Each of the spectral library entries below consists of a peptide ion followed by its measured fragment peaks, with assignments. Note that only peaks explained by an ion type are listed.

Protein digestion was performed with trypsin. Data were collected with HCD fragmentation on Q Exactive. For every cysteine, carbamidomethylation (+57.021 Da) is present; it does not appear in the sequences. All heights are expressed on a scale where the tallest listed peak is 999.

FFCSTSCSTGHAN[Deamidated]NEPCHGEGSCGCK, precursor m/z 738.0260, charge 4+
<pre>
220.075 53 int. CS-CO
248.070 74 int. CS
267.149 999 a(2)
295.144 301 b(2)
308.106 64 int. FC
331.107 50 int. CST-H2O
349.117 41 int. CST
364.165 48 y(3)
427.180 26 a(3)
455.175 149 b(3)
496.190 66 y(9)^2
524.195 27 y(4)
624.731 254 y(11)^2
664.491 88 y(24)^4
664.740 94 y(24)^4 13C
664.990 95 y(24)^4 13C2
668.247 60 y(6)
680.248 43 y(12)-H2O^2
687.257 38 y(19)^3
689.254 29 y(12)^2
701.259 42 y(25)^4
701.505 62 y(25)^4 13C
701.756 67 y(25)^4 13C2
740.606 55 y(20)^3
746.274 116 y(13)^2
769.615 174 y(21)^3
797.293 83 y(7)
803.298 220 y(22)^3
803.789 112 y(14)^2
832.308 473 y(23)^3
839.307 115 y(15)^2
854.313 148 y(8)
885.651 758 y(24)^3
907.835 52 y(16)^2
934.678 82 y(25)^3
936.344 111 y(17)^2
986.872 59 y(18)^2
991.374 52 y(9)
1030.389 115 y(19)^2
1110.397 58 y(20)^2
1153.918 89 y(21)^2
1204.448 65 y(22)^2
1248.454 112 y(11)
</pre>
Match probability: 85%
Other contenders: FFCSTSCSTGHANN[Deamidated]EPCHGEGSCGCK 10%